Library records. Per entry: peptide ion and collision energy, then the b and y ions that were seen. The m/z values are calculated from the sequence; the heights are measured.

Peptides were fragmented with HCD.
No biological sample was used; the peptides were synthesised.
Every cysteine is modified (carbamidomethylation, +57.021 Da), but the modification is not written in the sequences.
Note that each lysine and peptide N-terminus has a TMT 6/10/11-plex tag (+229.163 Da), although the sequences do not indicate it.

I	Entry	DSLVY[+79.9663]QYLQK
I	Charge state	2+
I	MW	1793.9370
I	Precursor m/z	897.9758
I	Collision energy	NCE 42
> 345.197 (879) [b1]
> 376.276 (729) [y1]
> 432.229 (909) [b2]
> 504.334 (490) [y2]
> 545.313 (999) [b3]
> 617.418 (320) [y3]
> 644.382 (749) [b4]
> 780.482 (200) [y4]
> 887.411 (240) [b5]
> 908.540 (90) [y5]
> 1015.470 (200) [b6]
> 1151.570 (50) [y6]
> 1178.533 (80) [b7]
> 1250.638 (10) [y7]
> 1291.617 (30) [b8]
> 1419.676 (10) [b9]

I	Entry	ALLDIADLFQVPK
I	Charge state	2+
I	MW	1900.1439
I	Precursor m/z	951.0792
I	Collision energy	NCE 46
> 301.207 (589) [b1]
> 376.276 (190) [y1]
> 414.291 (430) [b2]
> 473.328 (649) [y2]
> 527.375 (190) [b3]
> 572.397 (40) [y3]
> 642.402 (999) [b4]
> 755.486 (160) [b5]
> 826.524 (80) [b6]
> 941.551 (470) [b7]
> 1054.635 (60) [b8]
> 1201.703 (20) [b9]

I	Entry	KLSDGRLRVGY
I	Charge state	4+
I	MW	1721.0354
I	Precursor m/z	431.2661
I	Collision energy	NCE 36
> 182.081 (130) [y1]
> 239.103 (90) [y2]
> 294.218 (50) [b1 2+]
> 350.760 (40) [b2 2+]
> 372.569 (30) [b6 3+]
> 394.276 (100) [b3 2+]
> 410.743 (989) [y7 2+]
> 451.789 (999) [b4 2+]
> 494.272 (50) [y4]
> 511.773 (10) [y9 2+]
> 568.315 (30) [y10 2+]
> 607.356 (180) [y5]
> 614.893 (20) [b7 2+]

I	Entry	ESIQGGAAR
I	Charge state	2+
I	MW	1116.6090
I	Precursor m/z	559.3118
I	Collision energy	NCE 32
> 175.119 (849) [y1]
> 216.122 (100) [y5 2+]
> 246.156 (40) [y2]
> 359.213 (370) [b1]
> 374.215 (30) [y4]
> 431.236 (110) [y5]
> 446.245 (270) [b2]
> 672.379 (190) [y7]
> 687.387 (420) [b4]
> 744.409 (190) [b5]
> 759.411 (809) [y8]
> 801.430 (539) [b6]
> 872.468 (999) [b7]
> 943.505 (739) [b8]

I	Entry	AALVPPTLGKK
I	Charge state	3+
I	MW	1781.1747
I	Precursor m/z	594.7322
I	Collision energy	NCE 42
> 301.207 (330) [b1]
> 367.270 (20) [y2 2+]
> 372.244 (709) [b2]
> 376.276 (150) [y1]
> 395.781 (50) [y3 2+]
> 452.323 (70) [y4 2+]
> 485.328 (999) [b3]
> 502.847 (50) [y5 2+]
> 551.373 (240) [y6 2+]
> 584.397 (529) [b4]
> 599.900 (539) [y7 2+]
> 649.434 (20) [y8 2+]
> 733.534 (20) [y2]
> 790.555 (80) [y3]
> 903.639 (30) [y4]
> 1004.687 (40) [y5]
> 1101.740 (70) [y6]
> 1198.792 (110) [y7]

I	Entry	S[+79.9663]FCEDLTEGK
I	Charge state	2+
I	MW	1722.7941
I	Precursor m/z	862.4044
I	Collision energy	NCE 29
> 376.276 (709) [y1]
> 397.169 (380) [b1]
> 433.297 (929) [y2]
> 562.340 (390) [y3]
> 663.387 (579) [y4]
> 776.472 (999) [y5]
> 833.310 (140) [b4]
> 891.498 (330) [y6]
> 948.337 (350) [b5]
> 1020.541 (340) [y7]
> 1061.421 (90) [b6]
> 1180.572 (240) [y8]
> 1327.640 (350) [y9]

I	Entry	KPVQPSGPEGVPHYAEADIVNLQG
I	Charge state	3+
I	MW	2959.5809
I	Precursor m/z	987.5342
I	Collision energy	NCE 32
> 204.098 (406) [y2]
> 294.218 (125) [b1 2+]
> 317.182 (187) [y3]
> 456.308 (624) [b4 2+]
> 548.350 (219) [b6 2+]
> 576.861 (156) [b7 2+]
> 587.428 (718) [b1]
> 689.908 (125) [b9 2+]
> 718.419 (608) [b10 2+]
> 767.953 (999) [b11 2+]
> 783.549 (94) [b3]
> 885.009 (219) [b13 2+]
> 911.608 (375) [b4]
> 966.541 (281) [b14 2+]
> 1002.059 (140) [b15 2+]
> 1066.581 (125) [b16 2+]
> 1159.613 (343) [b18 2+]
> 1216.155 (125) [b19 2+]
> 1322.710 (125) [b21 2+]
> 1534.899 (281) [b11]

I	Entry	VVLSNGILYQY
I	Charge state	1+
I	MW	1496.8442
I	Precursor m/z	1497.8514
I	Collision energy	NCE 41
> 182.081 (10) [y1]
> 329.239 (999) [b1]
> 428.307 (789) [b2]
> 541.391 (380) [b3]
> 628.423 (200) [b4]
> 742.466 (270) [b5]
> 799.488 (450) [b6]
> 912.572 (70) [b7]
> 1025.656 (20) [b8]

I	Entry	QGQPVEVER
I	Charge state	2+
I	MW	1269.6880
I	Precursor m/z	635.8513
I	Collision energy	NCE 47
> 175.119 (839) [y1]
> 304.162 (90) [y2]
> 358.229 (280) [b1]
> 403.230 (250) [y3]
> 415.250 (270) [b2]
> 532.273 (50) [y4]
> 543.309 (999) [b3]
> 631.341 (20) [y5]
> 640.362 (40) [b4]
> 728.394 (170) [y6]
> 739.430 (90) [b5]
> 868.473 (140) [b6]
> 913.474 (90) [y8]

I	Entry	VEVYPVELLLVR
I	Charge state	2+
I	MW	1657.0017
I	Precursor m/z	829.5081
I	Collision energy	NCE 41
> 175.119 (589) [y1]
> 274.187 (90) [y2]
> 329.239 (410) [b1]
> 387.271 (80) [y3]
> 458.281 (999) [b2]
> 500.355 (70) [y4]
> 557.350 (609) [b3]
> 613.440 (320) [y5]
> 720.413 (899) [b4]
> 742.482 (50) [y6]
> 817.466 (40) [b5]
> 841.551 (40) [y7]
> 916.534 (150) [b6]
> 938.603 (410) [y8]
> 1045.577 (380) [b7]
> 1101.667 (220) [y9]
> 1158.661 (130) [b8]
> 1200.735 (190) [y10]
> 1271.745 (40) [b9]
> 1329.778 (230) [y11]